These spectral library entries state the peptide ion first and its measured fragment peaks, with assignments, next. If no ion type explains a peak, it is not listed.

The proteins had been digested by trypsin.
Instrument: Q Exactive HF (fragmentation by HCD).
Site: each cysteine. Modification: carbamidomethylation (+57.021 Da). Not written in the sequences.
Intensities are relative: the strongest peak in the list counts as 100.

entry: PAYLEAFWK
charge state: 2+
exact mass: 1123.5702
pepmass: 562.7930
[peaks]
84.044=16% [imm E-H2O]
84.081=20% [imm K-NH3]
86.097=98% [imm L/I]
120.081=46% [imm F]
129.102=40% [y(1)-H2O]
130.086=25% [y(1)-NH3]
136.075=55% [imm Y]
141.102=80% [a(2)]
147.112=28% [y(1)]
159.091=22% [imm W]
169.097=100% [b(2)]
332.160=31% [b(3)]
333.191=22% [y(2)]
480.262=29% [y(3)]
551.294=30% [y(4)]
680.339=22% [y(5)]
793.417=34% [y(6)]
956.491=65% [y(7)]
1027.520=51% [y(8)]
Match confidence: 99%